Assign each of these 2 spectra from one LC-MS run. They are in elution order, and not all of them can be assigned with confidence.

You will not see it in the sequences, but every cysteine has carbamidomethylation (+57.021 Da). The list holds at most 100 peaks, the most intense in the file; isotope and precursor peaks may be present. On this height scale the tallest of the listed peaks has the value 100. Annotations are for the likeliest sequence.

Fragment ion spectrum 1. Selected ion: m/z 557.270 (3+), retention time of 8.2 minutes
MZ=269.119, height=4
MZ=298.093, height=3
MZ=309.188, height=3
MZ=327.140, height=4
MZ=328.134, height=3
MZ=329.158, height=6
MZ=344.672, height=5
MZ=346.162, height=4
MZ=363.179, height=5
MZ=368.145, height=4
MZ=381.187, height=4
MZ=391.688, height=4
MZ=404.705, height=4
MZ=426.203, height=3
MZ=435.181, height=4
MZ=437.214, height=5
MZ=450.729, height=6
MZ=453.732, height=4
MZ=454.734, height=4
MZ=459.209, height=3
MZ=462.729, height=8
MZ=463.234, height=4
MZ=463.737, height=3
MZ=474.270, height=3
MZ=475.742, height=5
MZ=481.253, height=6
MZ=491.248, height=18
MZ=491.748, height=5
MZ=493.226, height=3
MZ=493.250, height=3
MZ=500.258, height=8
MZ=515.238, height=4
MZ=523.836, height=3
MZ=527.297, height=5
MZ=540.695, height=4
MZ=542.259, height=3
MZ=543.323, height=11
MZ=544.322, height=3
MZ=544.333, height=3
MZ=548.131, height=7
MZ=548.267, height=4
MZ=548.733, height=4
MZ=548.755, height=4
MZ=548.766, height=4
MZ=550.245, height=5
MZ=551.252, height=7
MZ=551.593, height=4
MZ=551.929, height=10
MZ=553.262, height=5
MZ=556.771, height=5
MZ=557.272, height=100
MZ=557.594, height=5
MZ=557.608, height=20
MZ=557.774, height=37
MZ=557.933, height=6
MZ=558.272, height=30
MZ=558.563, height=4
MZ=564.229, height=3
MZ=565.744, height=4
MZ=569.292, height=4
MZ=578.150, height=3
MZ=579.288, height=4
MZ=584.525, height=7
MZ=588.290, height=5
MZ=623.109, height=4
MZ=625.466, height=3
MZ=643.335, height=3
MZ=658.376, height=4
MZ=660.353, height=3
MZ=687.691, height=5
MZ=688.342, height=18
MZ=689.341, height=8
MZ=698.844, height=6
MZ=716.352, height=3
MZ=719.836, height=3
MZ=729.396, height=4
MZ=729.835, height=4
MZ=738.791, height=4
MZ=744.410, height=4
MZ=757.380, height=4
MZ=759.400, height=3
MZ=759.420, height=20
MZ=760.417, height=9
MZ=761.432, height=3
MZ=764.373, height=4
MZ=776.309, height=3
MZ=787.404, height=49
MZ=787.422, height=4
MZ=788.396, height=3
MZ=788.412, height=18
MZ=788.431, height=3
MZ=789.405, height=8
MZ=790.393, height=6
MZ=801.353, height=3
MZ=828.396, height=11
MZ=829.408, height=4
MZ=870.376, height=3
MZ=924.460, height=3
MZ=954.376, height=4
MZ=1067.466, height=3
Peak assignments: 543.323 is y5; 588.290 is b5; 363.179 is b6²⁺; 391.688 is b7²⁺; 719.836 is b13²⁺; 557.272 is parent³⁺; 544.322 is y5 13C; 557.608 is parent³⁺ 13C
Sequence: RGTLCHGCGQPITGR
Match probability: 0.70
Measured neutral mass: 1668.788 Da

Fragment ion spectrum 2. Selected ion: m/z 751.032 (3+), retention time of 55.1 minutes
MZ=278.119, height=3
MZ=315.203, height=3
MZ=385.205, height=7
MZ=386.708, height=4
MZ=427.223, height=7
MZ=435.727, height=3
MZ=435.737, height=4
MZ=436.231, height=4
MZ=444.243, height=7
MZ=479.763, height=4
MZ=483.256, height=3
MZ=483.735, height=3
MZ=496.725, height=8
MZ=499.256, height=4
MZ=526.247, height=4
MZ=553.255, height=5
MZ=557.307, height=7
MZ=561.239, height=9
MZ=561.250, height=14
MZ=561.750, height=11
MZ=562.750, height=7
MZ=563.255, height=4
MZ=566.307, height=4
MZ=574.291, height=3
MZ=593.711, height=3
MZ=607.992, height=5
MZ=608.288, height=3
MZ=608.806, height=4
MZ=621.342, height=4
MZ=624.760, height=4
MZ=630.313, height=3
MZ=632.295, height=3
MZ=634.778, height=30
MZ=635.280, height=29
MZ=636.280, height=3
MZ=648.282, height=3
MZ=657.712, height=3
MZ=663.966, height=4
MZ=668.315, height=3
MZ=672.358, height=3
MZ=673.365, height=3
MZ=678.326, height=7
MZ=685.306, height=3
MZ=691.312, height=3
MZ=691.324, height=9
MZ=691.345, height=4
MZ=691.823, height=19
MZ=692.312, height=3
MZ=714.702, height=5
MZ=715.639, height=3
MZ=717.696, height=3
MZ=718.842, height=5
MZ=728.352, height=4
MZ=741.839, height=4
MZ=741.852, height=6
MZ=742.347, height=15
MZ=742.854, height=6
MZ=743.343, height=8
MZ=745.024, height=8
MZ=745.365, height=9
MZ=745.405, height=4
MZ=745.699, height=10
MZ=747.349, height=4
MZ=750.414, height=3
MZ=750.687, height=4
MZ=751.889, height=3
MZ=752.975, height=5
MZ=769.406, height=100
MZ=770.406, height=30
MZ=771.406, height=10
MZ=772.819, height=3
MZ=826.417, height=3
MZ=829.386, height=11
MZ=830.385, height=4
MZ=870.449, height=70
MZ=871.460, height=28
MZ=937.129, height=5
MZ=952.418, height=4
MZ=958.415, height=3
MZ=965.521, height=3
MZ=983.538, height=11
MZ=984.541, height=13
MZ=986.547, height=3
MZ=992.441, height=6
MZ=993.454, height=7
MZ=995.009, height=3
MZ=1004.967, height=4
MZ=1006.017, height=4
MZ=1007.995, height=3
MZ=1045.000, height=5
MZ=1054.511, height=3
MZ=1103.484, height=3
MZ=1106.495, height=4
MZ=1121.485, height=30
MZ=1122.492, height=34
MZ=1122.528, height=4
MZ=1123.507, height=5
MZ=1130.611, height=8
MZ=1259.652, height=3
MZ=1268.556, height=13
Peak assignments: none
Sequence: unidentified
Measured neutral mass: 2250.074 Da

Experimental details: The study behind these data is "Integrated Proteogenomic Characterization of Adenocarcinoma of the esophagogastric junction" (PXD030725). The sample was prepared from Homo sapiens. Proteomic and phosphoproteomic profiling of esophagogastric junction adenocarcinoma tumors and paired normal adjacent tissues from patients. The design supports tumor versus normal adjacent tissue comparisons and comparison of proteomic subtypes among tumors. Protease used: trypsin. Run on autoflex.